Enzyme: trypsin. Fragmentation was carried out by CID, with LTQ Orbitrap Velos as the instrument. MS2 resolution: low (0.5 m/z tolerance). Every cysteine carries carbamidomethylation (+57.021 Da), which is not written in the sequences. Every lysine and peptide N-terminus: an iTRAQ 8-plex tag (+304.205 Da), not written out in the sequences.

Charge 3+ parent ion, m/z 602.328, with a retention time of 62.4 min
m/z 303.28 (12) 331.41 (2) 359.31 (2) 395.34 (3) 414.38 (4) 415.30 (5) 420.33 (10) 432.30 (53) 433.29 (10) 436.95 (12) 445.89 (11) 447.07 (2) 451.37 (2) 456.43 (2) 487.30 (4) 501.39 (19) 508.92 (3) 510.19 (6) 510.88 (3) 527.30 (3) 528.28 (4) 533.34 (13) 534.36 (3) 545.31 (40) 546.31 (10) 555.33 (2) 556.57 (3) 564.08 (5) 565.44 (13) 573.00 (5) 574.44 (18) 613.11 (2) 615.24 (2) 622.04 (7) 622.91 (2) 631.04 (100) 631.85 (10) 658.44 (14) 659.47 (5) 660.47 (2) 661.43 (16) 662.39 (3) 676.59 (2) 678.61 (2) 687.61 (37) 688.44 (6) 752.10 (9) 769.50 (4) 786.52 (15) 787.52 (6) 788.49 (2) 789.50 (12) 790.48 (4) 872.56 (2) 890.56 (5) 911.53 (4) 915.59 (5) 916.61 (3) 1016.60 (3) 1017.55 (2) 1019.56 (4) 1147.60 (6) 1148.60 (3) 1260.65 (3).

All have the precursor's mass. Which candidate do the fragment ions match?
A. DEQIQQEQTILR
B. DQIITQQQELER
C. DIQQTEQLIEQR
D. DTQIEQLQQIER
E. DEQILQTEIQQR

The peptide is DIQQTEQLIEQR (C). b and y ions matched in the spectrum: 2 for A, 4 for B, 17 for C, 5 for D and 4 for E.

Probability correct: 0.99
Peak assignments: 303.28 = y2, 432.30 = y3, 545.31 = y4, 658.44 = y5, 786.52 = y6, 915.59 = y7, 1016.60 = y8, 508.92 = y8 2+, 573.00 = y9 2+, 420.33 = b1, 533.34 = b2, 661.43 = b3, 789.50 = b4, 890.56 = b5, 445.89 = b5 2+, 1019.56 = b6, 1147.60 = b7, 574.44 = b7 2+, 1260.65 = b8, 631.04 = b8 2+, 687.61 = b9 2+, 752.10 = b10 2+, 415.30 = y3-NH3, 527.30 = y4-H2O, 769.50 = y6-NH3, 872.56 = b5-H2O, 501.39 = b6-H2O 2+, 565.44 = b7-H2O 2+, 622.04 = b8-H2O 2+, 433.29 = y3 M+1, 534.36 = b2 M+1, 546.31 = y4 M+1, 659.47 = y5 M+1, 662.39 = b3 M+1, 787.52 = y6 M+1, 790.48 = b4 M+1, 916.61 = y7 M+1, 1017.55 = y8 M+1, 1148.60 = b7 M+1